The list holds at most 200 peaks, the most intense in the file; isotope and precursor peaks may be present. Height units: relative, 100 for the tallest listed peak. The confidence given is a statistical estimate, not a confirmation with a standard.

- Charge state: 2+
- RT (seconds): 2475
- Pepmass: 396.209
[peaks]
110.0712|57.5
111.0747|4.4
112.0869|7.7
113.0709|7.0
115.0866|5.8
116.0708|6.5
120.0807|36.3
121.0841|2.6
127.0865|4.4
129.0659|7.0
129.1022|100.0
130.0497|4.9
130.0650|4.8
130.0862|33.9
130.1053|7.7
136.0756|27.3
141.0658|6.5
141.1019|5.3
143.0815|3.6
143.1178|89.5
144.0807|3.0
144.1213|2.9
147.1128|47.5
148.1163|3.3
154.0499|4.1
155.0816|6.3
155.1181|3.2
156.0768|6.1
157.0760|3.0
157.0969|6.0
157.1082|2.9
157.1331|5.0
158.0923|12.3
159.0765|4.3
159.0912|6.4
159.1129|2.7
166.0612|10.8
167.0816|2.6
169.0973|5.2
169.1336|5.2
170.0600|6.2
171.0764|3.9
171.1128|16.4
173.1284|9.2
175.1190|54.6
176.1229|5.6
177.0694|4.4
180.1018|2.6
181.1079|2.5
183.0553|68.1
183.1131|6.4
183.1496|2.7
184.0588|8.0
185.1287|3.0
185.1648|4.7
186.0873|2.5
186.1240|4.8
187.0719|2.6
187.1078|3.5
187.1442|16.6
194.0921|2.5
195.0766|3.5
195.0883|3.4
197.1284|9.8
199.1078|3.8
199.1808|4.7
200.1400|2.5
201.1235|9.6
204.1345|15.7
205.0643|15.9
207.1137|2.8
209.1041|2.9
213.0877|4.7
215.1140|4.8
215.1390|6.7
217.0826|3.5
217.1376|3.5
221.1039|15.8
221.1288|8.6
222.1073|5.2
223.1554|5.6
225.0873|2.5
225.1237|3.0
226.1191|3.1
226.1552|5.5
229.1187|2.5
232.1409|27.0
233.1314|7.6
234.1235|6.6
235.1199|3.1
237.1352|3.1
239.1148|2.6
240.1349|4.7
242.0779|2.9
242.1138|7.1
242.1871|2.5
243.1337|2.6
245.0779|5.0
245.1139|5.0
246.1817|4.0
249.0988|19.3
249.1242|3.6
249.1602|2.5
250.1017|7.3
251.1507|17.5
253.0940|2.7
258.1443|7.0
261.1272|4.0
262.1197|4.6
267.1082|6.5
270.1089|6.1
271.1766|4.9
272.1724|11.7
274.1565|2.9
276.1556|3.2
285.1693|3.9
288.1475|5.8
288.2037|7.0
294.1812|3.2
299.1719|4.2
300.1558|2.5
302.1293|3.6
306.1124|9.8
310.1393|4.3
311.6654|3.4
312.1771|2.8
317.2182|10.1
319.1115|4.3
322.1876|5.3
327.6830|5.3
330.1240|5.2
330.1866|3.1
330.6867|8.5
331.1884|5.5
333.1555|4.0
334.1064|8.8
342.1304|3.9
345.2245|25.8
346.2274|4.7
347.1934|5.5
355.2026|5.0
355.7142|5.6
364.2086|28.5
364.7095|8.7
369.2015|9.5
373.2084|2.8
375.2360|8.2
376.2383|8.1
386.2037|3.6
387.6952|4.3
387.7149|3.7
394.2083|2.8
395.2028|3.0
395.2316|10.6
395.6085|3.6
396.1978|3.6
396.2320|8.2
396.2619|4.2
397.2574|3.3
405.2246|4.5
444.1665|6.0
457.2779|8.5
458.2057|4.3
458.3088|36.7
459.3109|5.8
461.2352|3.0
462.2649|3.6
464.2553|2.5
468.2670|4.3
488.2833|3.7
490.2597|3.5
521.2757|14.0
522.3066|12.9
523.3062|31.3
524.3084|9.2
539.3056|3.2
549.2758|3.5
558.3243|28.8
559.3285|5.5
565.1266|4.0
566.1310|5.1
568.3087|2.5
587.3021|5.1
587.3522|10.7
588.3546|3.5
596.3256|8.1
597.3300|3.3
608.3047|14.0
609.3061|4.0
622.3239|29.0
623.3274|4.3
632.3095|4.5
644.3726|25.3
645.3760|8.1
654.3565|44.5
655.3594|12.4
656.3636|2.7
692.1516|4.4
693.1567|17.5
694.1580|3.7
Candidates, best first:
- M(ox)GELIGR	near certain, 98%
Modifications: oxidation on M1
Formula: C32H58N10O11S
Calculated mass: 790.4007 Da
Measured neutral mass: 790.403 Da
Order not fixed by the main ion series: none
Annotation: [(175.12, "y1"), (232.14, "y2"), (345.22, "y3"), (458.31, "y4"), (587.35, "y5"), (294.18, "y5++"), (644.37, "y6"), (205.06, "b2"), (334.11, "b3"), (157.11, "y1-H2O"), (158.09, "y1-NH3"), (215.11, "y2-NH3"), (141.07, "b2-CH4SO"), (270.11, "b3-CH4SO"), (177.07, "a2"), (306.11, "a3"), (364.21, "prec-CH4SO++"), (387.70, "prec-NH3++"), (112.09, "imm R-NH3"), (176.12, "y1 iso1"), (346.23, "y3 iso1"), (364.71, "prec-CH4SO++ iso1"), (459.31, "y4 iso1"), (588.35, "y5 iso1"), (645.38, "y6 iso1")]

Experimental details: The digestion used trypsin. Which instrument and fragmentation? Orbitrap Exploris 480 and HCD.